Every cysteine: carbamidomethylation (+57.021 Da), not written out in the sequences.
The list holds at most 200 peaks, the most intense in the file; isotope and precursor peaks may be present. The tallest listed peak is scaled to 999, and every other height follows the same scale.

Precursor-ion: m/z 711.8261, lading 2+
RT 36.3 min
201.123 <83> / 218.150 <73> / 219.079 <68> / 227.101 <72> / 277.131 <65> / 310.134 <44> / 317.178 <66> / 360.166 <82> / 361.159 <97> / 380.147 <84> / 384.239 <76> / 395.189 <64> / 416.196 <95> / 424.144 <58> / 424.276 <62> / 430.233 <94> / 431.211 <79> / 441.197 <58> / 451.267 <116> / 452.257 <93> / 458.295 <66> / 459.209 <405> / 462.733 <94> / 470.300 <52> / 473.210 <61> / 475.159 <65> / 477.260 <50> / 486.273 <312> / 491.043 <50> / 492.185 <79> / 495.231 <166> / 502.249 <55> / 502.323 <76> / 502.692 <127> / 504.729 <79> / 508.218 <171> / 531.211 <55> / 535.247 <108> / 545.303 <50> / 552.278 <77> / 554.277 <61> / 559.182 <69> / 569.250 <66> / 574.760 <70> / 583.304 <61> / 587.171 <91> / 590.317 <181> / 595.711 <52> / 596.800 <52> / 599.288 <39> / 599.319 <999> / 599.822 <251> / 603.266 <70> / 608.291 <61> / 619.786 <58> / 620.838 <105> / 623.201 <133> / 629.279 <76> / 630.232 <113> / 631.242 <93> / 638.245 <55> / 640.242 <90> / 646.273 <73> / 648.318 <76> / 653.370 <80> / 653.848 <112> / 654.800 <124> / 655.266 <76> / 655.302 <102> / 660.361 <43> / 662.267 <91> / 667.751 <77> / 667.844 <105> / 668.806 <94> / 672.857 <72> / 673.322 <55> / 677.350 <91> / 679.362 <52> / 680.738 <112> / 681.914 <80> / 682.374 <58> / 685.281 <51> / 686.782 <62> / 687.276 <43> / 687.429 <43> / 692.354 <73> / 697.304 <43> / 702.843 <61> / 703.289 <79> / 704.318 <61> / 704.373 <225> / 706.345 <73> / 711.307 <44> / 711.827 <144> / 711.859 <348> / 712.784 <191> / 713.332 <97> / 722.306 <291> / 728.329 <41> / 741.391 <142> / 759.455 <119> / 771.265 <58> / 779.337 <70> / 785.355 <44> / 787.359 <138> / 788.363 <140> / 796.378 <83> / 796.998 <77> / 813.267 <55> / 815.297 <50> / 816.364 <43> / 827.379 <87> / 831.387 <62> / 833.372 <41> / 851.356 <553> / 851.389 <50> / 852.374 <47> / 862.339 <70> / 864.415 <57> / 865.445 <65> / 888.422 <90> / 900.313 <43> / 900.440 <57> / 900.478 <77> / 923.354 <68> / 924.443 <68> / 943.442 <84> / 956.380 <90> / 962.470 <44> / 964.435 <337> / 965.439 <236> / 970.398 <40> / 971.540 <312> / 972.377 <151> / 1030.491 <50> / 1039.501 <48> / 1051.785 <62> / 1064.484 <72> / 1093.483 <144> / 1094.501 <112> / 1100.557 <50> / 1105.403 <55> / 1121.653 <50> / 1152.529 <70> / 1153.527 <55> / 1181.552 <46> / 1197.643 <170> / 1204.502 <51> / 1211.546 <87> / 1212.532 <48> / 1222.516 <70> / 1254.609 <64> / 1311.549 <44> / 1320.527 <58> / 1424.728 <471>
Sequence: TVEEIEDVM(ox)ADR - 99%
Modified residues: oxidation on M9
Elemental formula: C57H95N15O25S
Theoretical neutral mass: 1421.6344 Da
Explained intensity: 19%
Backbone bonds with an ion: 7 of 11
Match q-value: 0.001
Neutral mass: 1421.638 Da
Order not fixed by the main ion series: T1-V2, M9-R12
Explained peaks: 201.123 is b2 | 431.211 is a4 | 441.197 is b4-H2O | 459.209 is b4 | 508.218 is y4 | 554.277 is b5-H2O | 711.827 is precursor^2+ | 722.306 is y6 | 787.359 is y7-CH4SO | 788.363 is a7 | 816.364 is b7 | 851.356 is y7 | 900.440 is y8-CH4SO | 964.435 is y8 | 965.439 is y8 13C | 1093.483 is y9 | 1204.502 is y10-H2O | 1222.516 is y10

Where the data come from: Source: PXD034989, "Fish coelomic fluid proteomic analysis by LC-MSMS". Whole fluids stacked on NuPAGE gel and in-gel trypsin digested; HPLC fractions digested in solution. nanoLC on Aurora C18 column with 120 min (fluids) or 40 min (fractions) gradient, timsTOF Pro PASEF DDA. Protease used: trypsin. The experiment used timsTOF Pro as its mass spectrometer.